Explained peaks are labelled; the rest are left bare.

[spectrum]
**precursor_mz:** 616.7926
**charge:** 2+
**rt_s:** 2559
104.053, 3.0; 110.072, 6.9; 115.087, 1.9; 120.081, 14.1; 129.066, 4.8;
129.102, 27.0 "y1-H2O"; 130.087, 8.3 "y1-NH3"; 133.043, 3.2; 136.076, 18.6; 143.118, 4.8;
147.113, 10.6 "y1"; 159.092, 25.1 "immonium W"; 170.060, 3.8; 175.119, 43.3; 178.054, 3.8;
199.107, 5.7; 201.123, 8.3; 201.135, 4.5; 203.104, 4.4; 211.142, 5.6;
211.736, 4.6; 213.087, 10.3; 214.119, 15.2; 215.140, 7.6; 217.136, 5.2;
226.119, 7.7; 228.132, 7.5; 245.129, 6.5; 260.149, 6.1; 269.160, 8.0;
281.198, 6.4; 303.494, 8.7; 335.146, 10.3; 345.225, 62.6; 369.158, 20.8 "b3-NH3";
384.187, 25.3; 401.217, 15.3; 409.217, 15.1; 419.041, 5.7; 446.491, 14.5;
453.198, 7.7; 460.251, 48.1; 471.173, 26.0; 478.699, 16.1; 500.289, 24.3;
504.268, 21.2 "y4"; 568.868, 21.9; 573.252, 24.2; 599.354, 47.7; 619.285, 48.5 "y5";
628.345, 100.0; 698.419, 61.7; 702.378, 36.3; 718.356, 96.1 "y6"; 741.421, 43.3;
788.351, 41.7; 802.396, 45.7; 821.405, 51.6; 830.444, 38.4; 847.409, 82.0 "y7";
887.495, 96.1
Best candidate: QAWEVDVEEK (prob. 99%)
Molecular formula: C54H81N13O20
Monoisotopic mass: 1231.5721 Da
Precursor mass error: -1.2 ppm
Intensity explained: 23%
Protein: Eukaryotic translation initiation factor 3 subunit A (CHLRE_13g564250v5, A0A2K3CZ51)
Position in protein: 739-748
Order not shown by the fragments: Q1-W3, V7-E9

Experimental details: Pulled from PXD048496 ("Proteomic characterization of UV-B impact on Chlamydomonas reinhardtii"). Sample species: Chlamydomonas reinhardtii. Conditions of this sample: material: cells, membrane-enriched pellet; treatment: UV-B; time: 16 h; medium: High Salt Medium. Digested with trypsin. Spectra were acquired on Q Exactive HF.